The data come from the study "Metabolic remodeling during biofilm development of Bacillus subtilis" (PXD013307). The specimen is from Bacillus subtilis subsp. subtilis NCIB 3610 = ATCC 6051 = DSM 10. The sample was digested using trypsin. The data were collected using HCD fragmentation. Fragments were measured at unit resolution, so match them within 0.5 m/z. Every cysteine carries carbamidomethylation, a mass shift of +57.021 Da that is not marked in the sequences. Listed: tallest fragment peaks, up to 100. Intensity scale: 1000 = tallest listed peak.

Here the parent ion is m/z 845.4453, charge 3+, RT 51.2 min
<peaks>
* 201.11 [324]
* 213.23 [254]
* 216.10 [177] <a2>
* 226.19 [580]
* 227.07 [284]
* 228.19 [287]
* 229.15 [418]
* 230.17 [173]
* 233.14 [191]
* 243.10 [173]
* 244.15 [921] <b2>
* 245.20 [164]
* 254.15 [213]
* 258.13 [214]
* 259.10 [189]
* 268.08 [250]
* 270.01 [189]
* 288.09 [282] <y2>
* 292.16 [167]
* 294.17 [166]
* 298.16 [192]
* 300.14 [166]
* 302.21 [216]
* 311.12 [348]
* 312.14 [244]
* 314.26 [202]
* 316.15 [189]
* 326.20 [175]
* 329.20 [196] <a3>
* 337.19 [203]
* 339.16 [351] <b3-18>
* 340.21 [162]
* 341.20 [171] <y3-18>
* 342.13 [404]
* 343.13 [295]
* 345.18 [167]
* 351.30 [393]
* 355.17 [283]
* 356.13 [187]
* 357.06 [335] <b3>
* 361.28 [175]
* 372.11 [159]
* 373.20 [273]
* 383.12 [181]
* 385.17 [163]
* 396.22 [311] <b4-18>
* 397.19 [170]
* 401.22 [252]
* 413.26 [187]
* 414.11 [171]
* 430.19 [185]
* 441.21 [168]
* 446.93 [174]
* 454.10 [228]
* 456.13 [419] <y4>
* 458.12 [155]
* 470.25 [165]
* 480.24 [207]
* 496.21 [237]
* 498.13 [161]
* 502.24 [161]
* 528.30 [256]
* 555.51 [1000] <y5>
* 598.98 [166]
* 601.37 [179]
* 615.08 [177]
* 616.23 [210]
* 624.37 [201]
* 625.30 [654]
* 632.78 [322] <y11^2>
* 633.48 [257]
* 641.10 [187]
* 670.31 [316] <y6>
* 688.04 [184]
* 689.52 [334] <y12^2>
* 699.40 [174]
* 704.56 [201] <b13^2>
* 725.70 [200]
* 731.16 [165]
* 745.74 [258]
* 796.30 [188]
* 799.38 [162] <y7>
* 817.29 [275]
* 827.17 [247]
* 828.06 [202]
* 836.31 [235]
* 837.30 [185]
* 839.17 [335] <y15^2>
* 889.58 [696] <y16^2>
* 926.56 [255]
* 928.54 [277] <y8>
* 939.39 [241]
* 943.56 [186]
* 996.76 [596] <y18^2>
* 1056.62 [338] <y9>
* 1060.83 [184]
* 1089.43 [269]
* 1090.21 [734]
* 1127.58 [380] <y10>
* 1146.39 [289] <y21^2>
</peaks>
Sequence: ENLGEDVTSVLIHAKEEDVPAIR
Reliability: confident
Other candidates: none
Modifications: none
Molecular formula: C109H180N30O39
Monoisotopic mass: 2533.3024 Da
Precursor error: +4.6 ppm
Bonds covered: 15 of 22
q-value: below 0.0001
Organism: Bacillus subtilis
Neutral mass: 2533.314 Da
Residues the ladder does not order: E1-N2, G4-E5, D6-V7, S9-L11, P20-A21, I22-R23